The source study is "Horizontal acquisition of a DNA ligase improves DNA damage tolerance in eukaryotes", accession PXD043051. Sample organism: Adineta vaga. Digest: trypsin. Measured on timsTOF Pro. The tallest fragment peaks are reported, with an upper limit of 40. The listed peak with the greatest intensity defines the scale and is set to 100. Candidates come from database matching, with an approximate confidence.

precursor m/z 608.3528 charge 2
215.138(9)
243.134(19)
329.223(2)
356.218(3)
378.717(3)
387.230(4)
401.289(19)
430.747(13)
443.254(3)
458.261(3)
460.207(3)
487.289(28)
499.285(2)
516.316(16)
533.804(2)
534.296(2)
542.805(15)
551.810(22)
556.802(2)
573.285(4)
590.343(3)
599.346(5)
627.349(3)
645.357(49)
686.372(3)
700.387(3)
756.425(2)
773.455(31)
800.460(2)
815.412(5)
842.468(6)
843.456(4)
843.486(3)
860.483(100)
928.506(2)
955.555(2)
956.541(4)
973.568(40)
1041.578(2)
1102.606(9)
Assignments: 401.289 y3; 516.316 y4; 645.357 y5; 773.455 y6; 387.230 y6++; 860.483 y7; 430.747 y7++; 973.568 y8; 487.289 y8++; 1102.606 y9; 551.810 y9++; 243.134 b2; 356.218 b3; 443.254 b4; 700.387 b6; 815.412 b7; 928.506 b8; 1041.578 b9; 499.285 y4-NH3; 627.349 y5-H2O; 756.425 y6-NH3; 378.717 y6-NH3++; 842.468 y7-H2O; 843.456 y7-NH3; 955.555 y8-H2O; 956.541 y8-NH3; 542.805 y9-H2O++; 215.138 a2; 599.346 parent-H2O++; 458.261 EISK internal; 460.207 SKED internal
Peptide: LEISKEDLLR (near certain)
PTMs: none
Chemical formula: C53H94N14O18
Monoisotopic mass: 1214.6871 Da
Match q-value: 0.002
Measured neutral mass: 1214.691 Da